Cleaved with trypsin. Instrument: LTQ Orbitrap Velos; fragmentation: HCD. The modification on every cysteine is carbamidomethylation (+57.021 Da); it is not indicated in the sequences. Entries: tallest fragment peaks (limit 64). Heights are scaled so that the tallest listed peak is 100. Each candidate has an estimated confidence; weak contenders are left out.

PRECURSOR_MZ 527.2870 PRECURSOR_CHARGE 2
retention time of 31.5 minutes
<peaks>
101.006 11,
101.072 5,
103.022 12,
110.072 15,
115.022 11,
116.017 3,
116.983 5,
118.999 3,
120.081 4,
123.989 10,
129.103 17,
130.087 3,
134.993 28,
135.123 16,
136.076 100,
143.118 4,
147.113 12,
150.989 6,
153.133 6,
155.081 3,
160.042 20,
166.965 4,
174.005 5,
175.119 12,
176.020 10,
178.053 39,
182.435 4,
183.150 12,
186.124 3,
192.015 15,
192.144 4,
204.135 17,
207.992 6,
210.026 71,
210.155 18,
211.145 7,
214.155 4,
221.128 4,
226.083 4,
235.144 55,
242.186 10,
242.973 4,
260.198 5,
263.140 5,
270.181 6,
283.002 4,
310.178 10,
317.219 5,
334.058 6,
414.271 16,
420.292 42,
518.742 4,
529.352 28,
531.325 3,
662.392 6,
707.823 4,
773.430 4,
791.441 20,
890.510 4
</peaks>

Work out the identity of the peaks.
y1 +K(+6) (153.133); y2 +G (210.155); y4 +PL (420.292); y6 +NQ (662.392); y7 +E (791.441); y8 +V (890.510); b2 +YV (263.140); y1-H2O (135.123); y2-H2O (192.144); y5-NH3 (531.325); y7-H2O (773.430); a2 (235.144); Imm-Q (101.072); Imm-Y (136.076)

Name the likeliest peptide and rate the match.
YVENQPLGK(+6) 0.99

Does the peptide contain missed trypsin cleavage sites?
Zero missed sites.

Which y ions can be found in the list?
y1, y2, y4, y6, y7 and y8.

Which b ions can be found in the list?
b2.

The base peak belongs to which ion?
It is Imm-Y at m/z 136.076: the immonium ion of tyrosine.